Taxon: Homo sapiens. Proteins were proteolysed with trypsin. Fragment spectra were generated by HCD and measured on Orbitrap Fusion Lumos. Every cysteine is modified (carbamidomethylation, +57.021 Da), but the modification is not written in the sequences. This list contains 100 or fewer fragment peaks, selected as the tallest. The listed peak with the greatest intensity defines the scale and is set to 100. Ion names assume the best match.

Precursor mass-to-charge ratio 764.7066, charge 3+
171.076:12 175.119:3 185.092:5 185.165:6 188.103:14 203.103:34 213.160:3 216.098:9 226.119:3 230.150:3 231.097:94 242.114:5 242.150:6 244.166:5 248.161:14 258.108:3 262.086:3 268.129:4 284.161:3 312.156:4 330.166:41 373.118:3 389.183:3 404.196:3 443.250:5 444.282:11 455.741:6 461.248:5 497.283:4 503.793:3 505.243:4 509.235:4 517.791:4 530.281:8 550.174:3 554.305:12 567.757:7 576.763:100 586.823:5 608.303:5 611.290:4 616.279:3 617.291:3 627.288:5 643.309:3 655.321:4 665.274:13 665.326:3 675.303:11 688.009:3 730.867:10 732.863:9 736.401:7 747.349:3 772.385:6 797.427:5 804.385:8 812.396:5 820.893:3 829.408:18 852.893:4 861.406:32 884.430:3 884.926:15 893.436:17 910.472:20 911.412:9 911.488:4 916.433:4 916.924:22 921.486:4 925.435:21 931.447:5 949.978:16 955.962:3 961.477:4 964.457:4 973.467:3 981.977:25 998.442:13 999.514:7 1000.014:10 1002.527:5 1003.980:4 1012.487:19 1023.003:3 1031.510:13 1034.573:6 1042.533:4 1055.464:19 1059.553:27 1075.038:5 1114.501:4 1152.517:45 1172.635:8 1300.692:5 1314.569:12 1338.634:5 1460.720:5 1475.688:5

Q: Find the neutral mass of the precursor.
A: By the relation M = (m/z − 1.00728) × 3, M is 2291.098 Da.

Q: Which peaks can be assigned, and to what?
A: int VL-CO 185.165 | a(2) 203.103 | int VL 213.160 | y(2)-H2O 230.150 | b(2) 231.097 | int LQ 242.150 | y(2) 248.161 | int NM(+15.99) 262.086 | b(3)-H2O 312.156 | b(3) 330.166 | b(4) 443.250 | y(4) 444.282 | y(10)²⁺ 530.281 | int QNM(+15.99)C 550.174 | y(11)²⁺ 586.823 | y(18)³⁺ 688.009 | y(13)²⁺ 730.867 | y(14)-CH4SO²⁺ 772.385 | y(14)²⁺ 804.385 | y(15)-CH4SO²⁺ 829.408 | y(15)-NH3²⁺ 852.893 | y(15)²⁺ 861.406 | y(16)-CH4SO²⁺ 893.436 | y(16)-H2O²⁺ 916.433 | y(16)-NH3²⁺ 916.924 | y(16)²⁺ 925.435 | y(17)-CH4SO²⁺ 949.978 | y(17)-NH3²⁺ 973.467 | y(17)²⁺ 981.977 | y(18)-CH4SO²⁺ 999.514 | y(18)-CH4SO²⁺+i 1000.014 | y(9) 1002.527 | y(18)-NH3²⁺ 1023.003 | y(18)²⁺ 1031.510 | y(10)-NH3 1042.533 | y(10) 1059.553 | y(11) 1172.635 | y(12) 1300.692 | y(13) 1460.720

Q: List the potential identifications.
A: TEVLQNM(+15.99)CQIGSSNRNPVTK
Assignment confidence: near certain, 99%